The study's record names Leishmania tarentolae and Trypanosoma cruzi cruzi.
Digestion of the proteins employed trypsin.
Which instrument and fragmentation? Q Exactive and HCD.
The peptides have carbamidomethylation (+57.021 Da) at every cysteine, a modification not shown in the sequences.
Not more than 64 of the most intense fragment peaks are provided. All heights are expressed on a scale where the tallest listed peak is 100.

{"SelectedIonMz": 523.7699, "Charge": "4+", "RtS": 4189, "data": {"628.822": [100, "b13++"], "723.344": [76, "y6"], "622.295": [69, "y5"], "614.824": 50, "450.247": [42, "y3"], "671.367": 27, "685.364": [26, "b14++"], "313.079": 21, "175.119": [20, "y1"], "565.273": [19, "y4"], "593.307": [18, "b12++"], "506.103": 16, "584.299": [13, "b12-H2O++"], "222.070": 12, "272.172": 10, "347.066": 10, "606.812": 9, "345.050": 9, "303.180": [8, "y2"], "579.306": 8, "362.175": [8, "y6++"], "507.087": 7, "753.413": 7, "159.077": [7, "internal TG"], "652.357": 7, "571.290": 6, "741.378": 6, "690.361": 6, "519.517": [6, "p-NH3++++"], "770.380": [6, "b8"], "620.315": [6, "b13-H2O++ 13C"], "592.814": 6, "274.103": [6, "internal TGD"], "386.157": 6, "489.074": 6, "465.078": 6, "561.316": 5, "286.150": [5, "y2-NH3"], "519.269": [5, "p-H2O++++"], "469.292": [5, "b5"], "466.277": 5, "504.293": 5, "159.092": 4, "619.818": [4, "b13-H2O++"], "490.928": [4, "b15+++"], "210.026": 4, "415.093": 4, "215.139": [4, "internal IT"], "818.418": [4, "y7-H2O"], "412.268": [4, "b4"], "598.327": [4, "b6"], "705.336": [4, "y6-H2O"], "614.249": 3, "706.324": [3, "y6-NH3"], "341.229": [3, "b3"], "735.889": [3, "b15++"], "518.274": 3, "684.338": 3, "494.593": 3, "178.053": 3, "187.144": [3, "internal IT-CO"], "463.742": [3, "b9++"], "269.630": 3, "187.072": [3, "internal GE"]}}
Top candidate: RLAAGEGDRTGTAITGDFQR
Est. probability: 0.99
Modified residues: none
Chemical formula: C86H142N30O31
Monoisotopic mass: 2091.0457 Da
Precursor error: +2.3 ppm
Explained intensity: 64%
Taxon: Leishmania tarentolae
Stretches of unproven order: R1-A3, G7-D8, T10-T12
Likely interfering peptide: RYLAGEQTWYKR, 3+, precursor 524.28. Ions: y3 466.277, b4 504.293, b5 561.316, y4 652.357, b6 690.361